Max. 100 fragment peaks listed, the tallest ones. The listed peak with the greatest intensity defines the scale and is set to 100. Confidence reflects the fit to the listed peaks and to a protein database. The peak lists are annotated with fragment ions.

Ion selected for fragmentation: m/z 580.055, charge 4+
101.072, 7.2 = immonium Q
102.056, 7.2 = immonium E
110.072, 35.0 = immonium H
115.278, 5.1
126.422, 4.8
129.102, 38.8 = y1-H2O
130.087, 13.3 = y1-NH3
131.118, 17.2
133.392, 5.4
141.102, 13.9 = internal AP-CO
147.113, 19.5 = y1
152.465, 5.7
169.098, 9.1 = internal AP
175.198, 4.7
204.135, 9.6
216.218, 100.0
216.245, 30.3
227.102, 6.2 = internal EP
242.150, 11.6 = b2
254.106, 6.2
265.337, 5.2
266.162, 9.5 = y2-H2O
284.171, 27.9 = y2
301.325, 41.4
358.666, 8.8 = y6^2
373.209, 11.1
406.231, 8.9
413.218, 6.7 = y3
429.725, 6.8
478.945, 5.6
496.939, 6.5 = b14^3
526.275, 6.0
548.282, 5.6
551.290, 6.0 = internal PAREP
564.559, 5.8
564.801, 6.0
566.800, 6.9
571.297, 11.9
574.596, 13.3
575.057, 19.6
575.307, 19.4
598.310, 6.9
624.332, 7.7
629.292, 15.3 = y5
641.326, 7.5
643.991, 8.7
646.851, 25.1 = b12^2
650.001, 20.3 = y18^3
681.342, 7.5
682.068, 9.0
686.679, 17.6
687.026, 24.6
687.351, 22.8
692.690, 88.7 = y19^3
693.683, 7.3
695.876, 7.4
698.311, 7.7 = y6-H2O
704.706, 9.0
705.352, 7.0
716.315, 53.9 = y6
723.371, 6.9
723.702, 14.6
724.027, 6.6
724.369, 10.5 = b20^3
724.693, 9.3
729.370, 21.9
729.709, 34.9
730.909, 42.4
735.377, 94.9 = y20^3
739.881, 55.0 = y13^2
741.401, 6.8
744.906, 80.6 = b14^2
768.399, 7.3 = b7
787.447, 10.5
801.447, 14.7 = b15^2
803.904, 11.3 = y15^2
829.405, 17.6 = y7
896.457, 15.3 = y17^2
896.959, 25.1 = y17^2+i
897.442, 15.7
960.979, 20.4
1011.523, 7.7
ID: IQQRGQGAPAREPVISSEEHK, high, 99%
Formula: C97H161N33O33
Monoisotopic mass: 2316.1935 Da
Explained intensity: 52%
Protein: Cilia- and flagella-associated protein 298 (Cfap298, Q8BL95)
Residues: 220-240
Protein's organism: Mus musculus
Measured neutral mass: 2316.191 Da
Residues whose order the peaks leave open: G5-Q6, P9-E12, P13-V14, S17-E18

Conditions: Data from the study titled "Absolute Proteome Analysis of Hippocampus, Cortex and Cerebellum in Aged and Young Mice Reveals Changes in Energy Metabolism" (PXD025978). The material is from Mus musculus. Protease: trypsin. The instrument in this experiment was Q Exactive HF; ions were fragmented by HCD.